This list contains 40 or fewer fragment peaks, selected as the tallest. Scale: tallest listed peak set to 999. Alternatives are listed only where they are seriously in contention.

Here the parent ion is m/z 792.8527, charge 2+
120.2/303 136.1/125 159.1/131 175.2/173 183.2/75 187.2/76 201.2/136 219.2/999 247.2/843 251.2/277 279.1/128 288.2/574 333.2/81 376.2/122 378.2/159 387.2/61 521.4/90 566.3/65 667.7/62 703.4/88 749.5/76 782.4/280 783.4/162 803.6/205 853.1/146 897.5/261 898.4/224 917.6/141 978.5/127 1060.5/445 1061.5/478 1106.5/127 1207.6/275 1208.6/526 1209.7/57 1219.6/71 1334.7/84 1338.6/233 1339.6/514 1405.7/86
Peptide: FVMFYDSEYDIR - 99%
Mods: none; Theoretical neutral mass: 1583.6966 Da; Precursor mass error: -3.6 ppm; Backbone bonds with an ion: 8 of 11; Species: Mus musculus
Interpreted peaks: 136.1 is immonium Y, 175.2 is y1, 219.2 is a2, 247.2 is b2, 288.2 is y2, 378.2 is b3, 566.3 is y4, 782.4 is y6, 783.4 is y6 M+1, 897.5 is y7, 1060.5 is y8, 1207.6 is y9, 1338.6 is y10

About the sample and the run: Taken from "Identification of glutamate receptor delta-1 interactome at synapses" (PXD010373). Taxon: Mus musculus. Digestion was done with trypsin. MS instrument: Orbitrap Fusion Lumos | fragmentation: HCD. Fragments were measured at unit resolution, so match them within 0.5 m/z.